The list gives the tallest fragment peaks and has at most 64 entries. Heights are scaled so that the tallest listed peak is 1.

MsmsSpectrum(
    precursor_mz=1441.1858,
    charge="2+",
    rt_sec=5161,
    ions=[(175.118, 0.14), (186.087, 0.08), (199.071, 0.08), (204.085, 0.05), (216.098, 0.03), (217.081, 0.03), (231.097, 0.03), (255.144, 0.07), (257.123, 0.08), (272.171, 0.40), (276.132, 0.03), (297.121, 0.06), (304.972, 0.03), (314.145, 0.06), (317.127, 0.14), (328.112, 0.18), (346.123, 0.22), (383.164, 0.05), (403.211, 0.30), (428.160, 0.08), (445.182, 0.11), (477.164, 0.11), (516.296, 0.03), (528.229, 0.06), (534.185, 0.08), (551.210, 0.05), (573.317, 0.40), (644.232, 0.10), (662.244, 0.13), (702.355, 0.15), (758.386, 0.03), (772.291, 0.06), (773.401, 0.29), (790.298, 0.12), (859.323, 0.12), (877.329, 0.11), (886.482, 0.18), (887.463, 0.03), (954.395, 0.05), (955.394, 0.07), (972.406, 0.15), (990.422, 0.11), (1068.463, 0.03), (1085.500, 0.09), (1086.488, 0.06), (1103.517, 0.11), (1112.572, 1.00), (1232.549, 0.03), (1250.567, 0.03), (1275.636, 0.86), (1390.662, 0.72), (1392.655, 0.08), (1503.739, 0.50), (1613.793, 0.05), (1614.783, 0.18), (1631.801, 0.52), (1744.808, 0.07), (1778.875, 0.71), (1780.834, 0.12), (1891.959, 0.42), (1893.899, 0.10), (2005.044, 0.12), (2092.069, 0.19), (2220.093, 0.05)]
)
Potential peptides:
  DTEMGQQSLLFQIDYPEIAEGIMPR [confident, 99%]
Protein: Splicing factor 3A subunit 2 (Sf3a2, Q62203); Residues: 124-148; Protein's organism: Mus musculus; Measured neutral mass: 2880.357 Da; Residues whose order the peaks leave open: D1-T2, P16-E17
Peak labels: 175.118 [y1] | 186.087 [internal GQ] | 199.071 [b2-H2O] | 216.098 [internal QS] | 217.081 [b2] | 231.097 [internal TE] | 255.144 [y2-NH3] | 257.123 [internal QQ] | 272.171 [y2] | 276.132 [internal FQ] | 314.145 [internal GQQ] | 317.127 [internal MGQ] | 328.112 [b3-H2O] | 346.123 [b3] | 403.211 [y3] | 445.182 [internal MGQQ] | 477.164 [b4] | 516.296 [y4] | 534.185 [b5] | 573.317 [y5] | 644.232 [b6-H2O] | 662.244 [b6] | 702.355 [y6] | 772.291 [b7-H2O] | 773.401 [y7] | 790.298 [b7] | 859.323 [b8-H2O] | 877.329 [b8] | 886.482 [y8] | 972.406 [b9-H2O] | 990.422 [b9] | 1085.500 [b10-H2O] | 1112.572 [y10] | 1232.549 [b11-H2O] | 1250.567 [b11] | 1275.636 [y11] | 1390.662 [y12] | 1503.739 [y13] | 1613.793 [y14-H2O] | 1614.783 [y14-NH3] | 1631.801 [y14] | 1778.875 [y15] | 1891.959 [y16] | 2005.044 [y17] | 2092.069 [y18]

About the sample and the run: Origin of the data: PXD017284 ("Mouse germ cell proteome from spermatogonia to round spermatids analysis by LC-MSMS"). Sample: Mus musculus. The sample: material: male germ cells; fraction: fraction 3. Proteins were cut into peptides with trypsin. Spectra from Q Exactive HF, fragmentation method HCD.